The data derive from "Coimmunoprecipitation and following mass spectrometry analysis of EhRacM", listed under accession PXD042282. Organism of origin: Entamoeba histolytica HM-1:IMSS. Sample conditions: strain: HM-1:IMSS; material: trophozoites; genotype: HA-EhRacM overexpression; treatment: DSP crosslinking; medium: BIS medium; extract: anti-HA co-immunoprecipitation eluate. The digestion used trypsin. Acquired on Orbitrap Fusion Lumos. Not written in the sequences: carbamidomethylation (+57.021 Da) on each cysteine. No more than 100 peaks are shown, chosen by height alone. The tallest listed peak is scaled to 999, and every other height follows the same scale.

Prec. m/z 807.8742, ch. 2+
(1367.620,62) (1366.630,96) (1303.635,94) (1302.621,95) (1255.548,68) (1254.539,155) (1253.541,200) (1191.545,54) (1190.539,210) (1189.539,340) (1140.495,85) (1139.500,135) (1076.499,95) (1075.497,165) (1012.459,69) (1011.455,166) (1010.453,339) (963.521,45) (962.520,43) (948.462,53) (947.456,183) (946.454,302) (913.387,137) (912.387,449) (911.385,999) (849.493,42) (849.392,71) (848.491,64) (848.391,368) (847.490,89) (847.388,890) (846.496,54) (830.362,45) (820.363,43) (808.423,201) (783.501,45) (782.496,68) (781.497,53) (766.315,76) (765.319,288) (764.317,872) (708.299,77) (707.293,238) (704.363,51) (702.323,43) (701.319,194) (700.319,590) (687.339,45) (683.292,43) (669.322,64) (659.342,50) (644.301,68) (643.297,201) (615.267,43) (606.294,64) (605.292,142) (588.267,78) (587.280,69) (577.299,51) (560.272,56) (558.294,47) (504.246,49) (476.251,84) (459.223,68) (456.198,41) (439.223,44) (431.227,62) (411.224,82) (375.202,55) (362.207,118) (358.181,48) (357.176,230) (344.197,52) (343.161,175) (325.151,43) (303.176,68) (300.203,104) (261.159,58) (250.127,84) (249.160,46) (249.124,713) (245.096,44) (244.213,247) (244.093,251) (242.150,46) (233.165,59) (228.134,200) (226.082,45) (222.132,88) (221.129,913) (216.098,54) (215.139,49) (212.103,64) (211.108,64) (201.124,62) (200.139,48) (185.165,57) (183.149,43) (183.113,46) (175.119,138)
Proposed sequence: TFLNEVFGPCM[Oxidation]QR (confident, 99%)
PTMs: oxidation on M11; Error: +0.5 ppm; Bond coverage: 9 of 12; Protein match: Ras GTPase activating protein, putative (EHI_035800, C4LY07); Organism: Entamoeba histolytica
Interpreted peaks:
175.119,y1
200.139,int LN-CO
216.098,int NE-CO
221.129,a2
222.132,a2 isotope
226.082,int NE-H2O
228.134,int LN
233.165,int FL-CO
244.093,int NE
245.096,int NE isotope
249.124,b2
250.127,b2 isotope
261.159,int FL
303.176,y2
325.151,int NEV-H2O
343.161,int NEV
344.197,b3-H2O
357.176,int LNE
358.181,int LNE isotope
362.207,b3
375.202,int FLN
456.198,y7²⁺
459.223,b4-NH3
476.251,b4
504.246,int FLNE
577.299,a5
587.280,b5-H2O
588.267,b5-NH3
605.292,b5
606.294,b5 isotope
643.297,y5-CH4SO
644.301,y5-CH4SO isotope
687.339,b6-NH3
700.319,y6-CH4SO
701.319,y6-CH4SO isotope
702.323,y6-CH4SO 2nd isotope
704.363,b6
707.293,y5
708.299,y5 isotope
764.317,y6
765.319,y6 isotope
766.315,y6 2nd isotope
847.388,y7-CH4SO
848.391,y7-CH4SO isotope
849.392,y7-CH4SO 2nd isotope
911.385,y7
912.387,y7 isotope
913.387,y7 2nd isotope
946.454,y8-CH4SO
947.456,y8-CH4SO isotope
948.462,y8-CH4SO 2nd isotope
1010.453,y8
1011.455,y8 isotope
1012.459,y8 2nd isotope
1075.497,y9-CH4SO
1076.499,y9-CH4SO isotope
1139.500,y9
1140.495,y9 isotope
1189.539,y10-CH4SO
1190.539,y10-CH4SO isotope
1191.545,y10-CH4SO 2nd isotope
1253.541,y10
1254.539,y10 isotope
1255.548,y10 2nd isotope
1302.621,y11-CH4SO
1303.635,y11-CH4SO isotope
1366.630,y11